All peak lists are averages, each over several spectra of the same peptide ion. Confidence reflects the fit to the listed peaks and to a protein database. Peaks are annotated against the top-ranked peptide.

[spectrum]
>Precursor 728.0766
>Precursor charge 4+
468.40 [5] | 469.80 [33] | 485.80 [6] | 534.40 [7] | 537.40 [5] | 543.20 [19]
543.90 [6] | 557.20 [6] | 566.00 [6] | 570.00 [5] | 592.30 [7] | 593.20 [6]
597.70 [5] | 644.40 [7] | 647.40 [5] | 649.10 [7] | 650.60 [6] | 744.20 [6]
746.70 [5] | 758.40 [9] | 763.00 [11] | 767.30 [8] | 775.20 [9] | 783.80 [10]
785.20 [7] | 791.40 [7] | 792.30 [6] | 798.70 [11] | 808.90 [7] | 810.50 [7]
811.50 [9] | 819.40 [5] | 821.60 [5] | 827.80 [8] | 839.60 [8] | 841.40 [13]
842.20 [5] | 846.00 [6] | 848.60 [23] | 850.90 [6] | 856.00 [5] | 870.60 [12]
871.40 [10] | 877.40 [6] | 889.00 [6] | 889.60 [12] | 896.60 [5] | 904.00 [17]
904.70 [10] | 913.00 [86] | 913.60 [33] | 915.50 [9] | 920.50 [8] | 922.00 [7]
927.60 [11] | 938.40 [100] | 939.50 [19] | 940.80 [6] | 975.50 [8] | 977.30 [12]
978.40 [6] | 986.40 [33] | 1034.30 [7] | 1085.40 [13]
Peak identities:
* 841.40 = y7
* 938.40 = y8
* 469.80 = y8^2
* 1085.40 = y9
* 543.20 = y9^2
* 889.60 = y24^3
* 557.20 = b5
* 783.80 = b15^2
* 848.60 = b16^2
* 913.00 = b17^2
* 986.40 = b18^2
* 904.00 = b17-H2O^2
* 939.50 = y8 isotope
Candidate peptides: {"DQIEAPKPDVTGDSLEEFPDDYEGDK": 0.90}
Molecular formula: C125H185N29O51
Monoisotopic mass: 2908.2774 Da
Intensity explained: 50%
Source protein: 40 kDa peptidyl-prolyl cis-trans isomerase (wis2, Q11004)
Protein positions: 170-195
Order not shown by the fragments: D1-Q2, I3-A5, P6-L15, D20-K26

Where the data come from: Sample from Schizosaccharomyces pombe. Acquired with CID fragmentation. Fragment masses are of low resolution, good to about 0.5 m/z.